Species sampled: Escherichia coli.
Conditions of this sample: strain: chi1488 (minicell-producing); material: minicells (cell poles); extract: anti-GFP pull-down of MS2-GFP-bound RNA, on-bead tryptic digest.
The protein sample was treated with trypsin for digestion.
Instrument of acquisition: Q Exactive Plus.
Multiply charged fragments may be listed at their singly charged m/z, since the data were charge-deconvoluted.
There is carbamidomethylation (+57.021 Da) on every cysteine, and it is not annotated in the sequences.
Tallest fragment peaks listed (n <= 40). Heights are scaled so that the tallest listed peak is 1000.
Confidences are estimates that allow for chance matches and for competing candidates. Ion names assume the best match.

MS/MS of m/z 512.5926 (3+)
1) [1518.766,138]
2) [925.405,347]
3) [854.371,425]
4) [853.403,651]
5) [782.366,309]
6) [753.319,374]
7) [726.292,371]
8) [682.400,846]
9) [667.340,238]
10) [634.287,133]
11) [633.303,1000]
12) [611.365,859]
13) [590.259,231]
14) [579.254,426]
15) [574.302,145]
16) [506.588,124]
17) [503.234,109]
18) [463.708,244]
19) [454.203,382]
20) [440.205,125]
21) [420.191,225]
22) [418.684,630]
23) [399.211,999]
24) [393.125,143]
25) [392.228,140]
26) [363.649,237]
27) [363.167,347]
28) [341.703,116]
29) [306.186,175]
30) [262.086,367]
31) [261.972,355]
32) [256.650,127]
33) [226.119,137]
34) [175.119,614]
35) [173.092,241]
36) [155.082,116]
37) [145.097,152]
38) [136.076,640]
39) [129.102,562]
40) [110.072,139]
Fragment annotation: 175.119 = y1 +R | 399.211 = y3 +SH | 256.650 = y4^2 +I | 611.365 = y5 +V | 306.186 = y5^2 | 682.400 = y6 +A | 341.703 = y6^2 | 392.228 = y7^2 +T | 590.259 = b6 | 753.319 = b7 +Y | 854.371 = b8 +T | 925.405 = b9 +A | 155.082 = b2-CH4SO | 418.684 = b8-H2O^2 | 454.203 = b9-H2O^2 | 506.588 = precursor-H2O^3 | 145.097 = internal TA-CO | 173.092 = internal TA | 110.072 = immonium H | 136.076 = immonium Y
Proposed peptides: {"M(ox)AKDAGYTAVISHR": 0.99}
Mods: oxidation on M1
Formula: C65H106N20O21S
Theoretical neutral mass: 1534.7562 Da
Error: -0.2 ppm
Matched intensity: 55%
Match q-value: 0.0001
Protein match: Enolase (eno, P0A6Q1)
Location: 358-371
Taxon: Escherichia coli
Observed mass: 1534.756 Da
Order taken from the database: M1-G6, S12-H13